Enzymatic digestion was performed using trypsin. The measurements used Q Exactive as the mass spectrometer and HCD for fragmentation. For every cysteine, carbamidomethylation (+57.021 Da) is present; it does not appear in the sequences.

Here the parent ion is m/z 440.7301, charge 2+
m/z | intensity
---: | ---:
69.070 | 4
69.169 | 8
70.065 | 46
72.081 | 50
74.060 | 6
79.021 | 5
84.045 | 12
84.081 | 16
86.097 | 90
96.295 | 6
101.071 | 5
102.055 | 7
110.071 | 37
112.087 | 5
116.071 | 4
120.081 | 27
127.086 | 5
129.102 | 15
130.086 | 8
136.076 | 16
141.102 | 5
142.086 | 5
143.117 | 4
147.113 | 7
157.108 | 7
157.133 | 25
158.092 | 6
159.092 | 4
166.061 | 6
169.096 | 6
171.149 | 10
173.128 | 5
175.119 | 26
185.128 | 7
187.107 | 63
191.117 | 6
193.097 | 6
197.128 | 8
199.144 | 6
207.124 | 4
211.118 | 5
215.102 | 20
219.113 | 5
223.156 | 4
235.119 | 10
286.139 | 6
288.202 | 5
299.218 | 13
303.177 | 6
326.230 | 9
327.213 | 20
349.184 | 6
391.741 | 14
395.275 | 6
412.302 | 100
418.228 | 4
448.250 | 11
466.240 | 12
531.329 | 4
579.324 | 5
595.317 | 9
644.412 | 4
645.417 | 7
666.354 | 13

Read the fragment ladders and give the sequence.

Taking the precursor at m/z 440.7301 with its charge of 2+, we get a neutral mass of 879.446 Da.

y ladder from the C-terminus, baseline water + proton = 19.018:
y1 175.119: +156.101 = R
y3 349.184: +174.065 = a mass that would fit S + S
y4 448.250: +99.066 = V
y5 595.317: +147.067 = F
y6 666.354: +71.037 = A
Going from the last y ion to the whole peptide (MH+): 214.10 = possibly D + V (order not shown)

We read the b series from the N-terminus, starting from a proton (1.007):
b2 215.102: +214.095 = possibly D + V (order not shown)
b3 286.139: +71.037 = A

What the steps support is {214.095}AFV{174.065}R; they leave the rest open.

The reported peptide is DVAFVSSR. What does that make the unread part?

- DV: calculated 214.095, observed 214.095
- SS: calculated 174.064, observed 174.065
Peptide mass: 879.445 Da (calculated).

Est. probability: 0.99
Ions assigned: 72.08: V immonium, 112.09: R-NH3 immonium, 120.08: F immonium, 157.11: y1-H2O, 158.09: y1-NH3, 175.12: y1, 187.11: a2, 215.10: b2, 286.14: b3, 349.18: y3, 448.25: y4, 595.32: y5, 666.35: y6